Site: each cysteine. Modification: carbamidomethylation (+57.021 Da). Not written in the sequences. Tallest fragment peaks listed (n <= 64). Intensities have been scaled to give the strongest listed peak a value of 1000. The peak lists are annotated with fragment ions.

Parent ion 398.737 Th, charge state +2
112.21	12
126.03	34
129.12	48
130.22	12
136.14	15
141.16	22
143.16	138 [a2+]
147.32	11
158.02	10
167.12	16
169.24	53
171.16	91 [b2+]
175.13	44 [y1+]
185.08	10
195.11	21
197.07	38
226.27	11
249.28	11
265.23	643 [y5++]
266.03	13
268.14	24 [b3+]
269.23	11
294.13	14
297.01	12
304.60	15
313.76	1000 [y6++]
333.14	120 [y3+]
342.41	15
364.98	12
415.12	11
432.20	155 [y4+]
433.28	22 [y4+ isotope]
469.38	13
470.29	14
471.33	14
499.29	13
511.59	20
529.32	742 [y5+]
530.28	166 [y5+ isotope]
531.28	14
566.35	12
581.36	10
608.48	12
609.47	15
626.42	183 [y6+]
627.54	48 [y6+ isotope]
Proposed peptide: VAPPVASR
Confidence in the match: 99%
Modifications: none | Formula: C35H61N11O10 | Monoisotopic mass: 795.4603 Da | Measured neutral mass: 795.459 Da | Stretches of unproven order: V1-A2, A6-S7

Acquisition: The specimen is from Methylorubrum extorquens PA1. Recorded for this sample: strain: PA1; material: bacterial cells. For digestion, trypsin was used. Peptides were fragmented with HCD and the spectra were recorded on Orbitrap Fusion. Fragments were measured at unit resolution, so match them within 0.5 m/z.